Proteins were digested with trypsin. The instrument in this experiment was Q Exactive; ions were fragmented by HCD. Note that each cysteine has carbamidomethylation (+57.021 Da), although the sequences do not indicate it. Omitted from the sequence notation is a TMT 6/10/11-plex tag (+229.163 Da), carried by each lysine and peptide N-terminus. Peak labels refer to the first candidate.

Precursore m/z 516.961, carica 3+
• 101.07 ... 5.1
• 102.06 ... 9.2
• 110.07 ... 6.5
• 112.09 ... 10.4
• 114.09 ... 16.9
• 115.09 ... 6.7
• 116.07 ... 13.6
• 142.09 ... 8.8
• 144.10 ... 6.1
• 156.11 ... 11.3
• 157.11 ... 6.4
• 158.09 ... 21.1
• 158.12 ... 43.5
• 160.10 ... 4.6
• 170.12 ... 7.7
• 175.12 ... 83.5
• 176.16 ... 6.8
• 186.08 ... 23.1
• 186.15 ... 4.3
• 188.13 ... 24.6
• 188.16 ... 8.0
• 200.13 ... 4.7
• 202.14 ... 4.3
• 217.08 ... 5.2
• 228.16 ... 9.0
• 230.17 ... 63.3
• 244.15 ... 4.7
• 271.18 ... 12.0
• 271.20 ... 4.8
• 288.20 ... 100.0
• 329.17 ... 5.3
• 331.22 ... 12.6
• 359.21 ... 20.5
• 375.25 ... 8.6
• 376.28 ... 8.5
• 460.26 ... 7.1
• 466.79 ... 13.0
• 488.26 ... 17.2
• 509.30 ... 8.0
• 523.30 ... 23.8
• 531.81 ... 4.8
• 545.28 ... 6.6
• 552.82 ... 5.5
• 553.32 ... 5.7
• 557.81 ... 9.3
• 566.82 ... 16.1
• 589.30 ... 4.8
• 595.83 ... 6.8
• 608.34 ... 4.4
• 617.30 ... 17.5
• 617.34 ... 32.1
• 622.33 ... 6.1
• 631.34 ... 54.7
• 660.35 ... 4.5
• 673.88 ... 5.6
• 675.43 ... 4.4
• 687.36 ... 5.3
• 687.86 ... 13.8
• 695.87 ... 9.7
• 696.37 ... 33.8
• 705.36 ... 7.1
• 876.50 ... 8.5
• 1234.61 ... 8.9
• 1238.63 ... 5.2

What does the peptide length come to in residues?
A total of 9 residues.

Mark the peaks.
175.12 y1 +R | 288.20 y2 +L | 466.79 y6 2+ | 595.83 y8 2+ +EE | 359.21 b1 +E | 488.26 b2 +E | 617.30 b3 +E | 523.30 b5 2+ +AK | 566.82 b6 2+ +S | 631.34 b7 2+ +E | 157.11 y1-H2O | 158.09 y1-NH3 | 271.18 y2-NH3 | 557.81 b6-H2O 2+ | 622.33 b7-H2O 2+ | 331.22 a1 | 460.26 a2 | 589.30 a3 | 217.08 int SE | 102.06 imm(E) | 112.09 imm(R-NH3) | 230.17 tag ion

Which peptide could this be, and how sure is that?
EEEAKSELR - 99%